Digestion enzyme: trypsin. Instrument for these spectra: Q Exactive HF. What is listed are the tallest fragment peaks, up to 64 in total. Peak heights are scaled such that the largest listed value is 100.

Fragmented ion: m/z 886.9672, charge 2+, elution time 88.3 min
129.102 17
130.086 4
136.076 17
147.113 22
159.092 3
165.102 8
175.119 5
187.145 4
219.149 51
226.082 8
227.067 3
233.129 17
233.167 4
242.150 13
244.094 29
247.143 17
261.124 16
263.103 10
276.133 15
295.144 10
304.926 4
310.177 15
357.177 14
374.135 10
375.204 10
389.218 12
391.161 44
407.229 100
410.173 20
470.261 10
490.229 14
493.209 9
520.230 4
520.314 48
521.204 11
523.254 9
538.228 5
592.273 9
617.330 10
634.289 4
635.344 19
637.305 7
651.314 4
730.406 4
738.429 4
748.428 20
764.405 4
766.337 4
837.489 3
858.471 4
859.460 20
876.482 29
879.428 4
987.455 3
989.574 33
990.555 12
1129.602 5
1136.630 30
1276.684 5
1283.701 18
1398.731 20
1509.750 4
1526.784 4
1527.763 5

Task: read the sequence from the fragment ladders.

A neutral mass of 1771.920 Da follows from the precursor at m/z 886.9672 with charge 2+.

y series, read from the C-terminus, starting from water plus a proton (19.018):
y1 147.113: +128.095 = K
y2 310.177: +163.064 = Y
y3 407.229: +97.052 = P
y4 520.314: +113.085 = L/I
y5 635.344: +115.030 = D
y6 748.428: +113.084 = L/I
y7 876.482: +128.054 = Q
y8 989.574: +113.092 = L/I
y9 1136.630: +147.056 = F
y10 1283.701: +147.071 = F
y11 1398.731: +115.030 = D
y12 1526.784: +128.053 = Q
From the final y ion to the full peptide (MH+): 246.14 = a mass that would fit F + V

b ladder, read from the N-terminal end, beginning with a proton (1.007):
b2 247.143: +246.136 = a mass that would fit F + V
b3 375.204: +128.061 = Q
b4 490.229: +115.025 = D
b5 637.305: +147.076 = F

Putting the steps together: <gap 246.136>QDFFLQLDLPYK. This is not a full sequence. I and L are not distinguished.

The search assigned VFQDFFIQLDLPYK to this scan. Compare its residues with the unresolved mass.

- VF: calculated 246.137, observed 246.136
Total: 1771.919 Da calculated, 1771.920 Da from the precursor.

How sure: near certain, 99%
Peak annotations: y3 at 407.229; a2 at 219.149; y4 at 520.314; int. FQD at 391.161; y8 at 989.574; y9 at 1136.630; int. QD at 244.094; y7 at 876.482; y1 at 147.113; y11 at 1398.731; int. DFF at 410.173; y6 at 748.428; y7-NH3 at 859.460; y5 at 635.344; y10 at 1283.701; b2 at 247.143; y1-H2O at 129.102; imm Y at 136.076; int. PY-CO at 233.129; int. PY at 261.124; y2 at 310.177; int. FQ at 276.133; b4 at 490.229; int. QLD at 357.177; int. IQ at 242.150; y3-H2O at 389.218; int. DF at 263.103; int. FF at 295.144; int. IQLD at 470.261; y5-H2O at 617.330; b3 at 375.204; int. DFFI at 523.254; b5 at 637.305; int. FQDF at 538.228; y7-H2O at 858.471; y12 at 1526.784; y12-NH3 at 1509.750; b7-H2O at 879.428; y1-NH3 at 130.086; y6-H2O at 730.406